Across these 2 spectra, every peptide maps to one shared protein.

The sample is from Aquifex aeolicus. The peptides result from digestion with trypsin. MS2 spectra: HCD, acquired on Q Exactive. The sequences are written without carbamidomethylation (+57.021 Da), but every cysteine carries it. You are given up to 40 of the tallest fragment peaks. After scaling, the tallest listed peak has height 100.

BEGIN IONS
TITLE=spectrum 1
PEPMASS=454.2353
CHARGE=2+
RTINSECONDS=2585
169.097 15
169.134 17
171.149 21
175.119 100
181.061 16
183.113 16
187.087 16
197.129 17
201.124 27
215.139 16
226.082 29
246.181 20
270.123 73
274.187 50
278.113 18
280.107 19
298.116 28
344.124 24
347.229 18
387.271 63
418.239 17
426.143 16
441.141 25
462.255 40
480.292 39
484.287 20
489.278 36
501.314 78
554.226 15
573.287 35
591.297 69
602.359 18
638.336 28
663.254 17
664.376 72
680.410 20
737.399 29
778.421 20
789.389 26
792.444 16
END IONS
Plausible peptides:
#1 ENYNLVR 99%
Marked peaks:
175.119  y1
226.082  b2-H2O
274.187  y2
387.271  y3
484.287  y4-NH3
501.314  y4
664.376  y5
778.421  y6

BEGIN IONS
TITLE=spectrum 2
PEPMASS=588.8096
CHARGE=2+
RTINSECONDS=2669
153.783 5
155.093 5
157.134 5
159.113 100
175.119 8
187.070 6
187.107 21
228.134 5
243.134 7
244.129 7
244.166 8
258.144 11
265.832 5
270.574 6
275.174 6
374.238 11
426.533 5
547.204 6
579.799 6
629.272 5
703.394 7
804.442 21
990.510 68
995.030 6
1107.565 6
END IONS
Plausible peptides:
#1 SVGETTDIVQK 99%
Marked peaks:
159.113  a2
187.070  int(GE)
187.107  b2
228.134  int(VQ)
244.129  b3
258.144  y2-NH3
275.174  y2
374.238  y3
579.799  p-H2O^2+
703.394  y6
804.442  y7
990.510  y9

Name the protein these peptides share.
Histidine--tRNA ligase (hisS, O66522).

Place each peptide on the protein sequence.
SVGETTDIVQK (53-63), ENYNLVR (251-257).

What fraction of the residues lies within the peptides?
Coverage by residue: 18 of 403 (4%).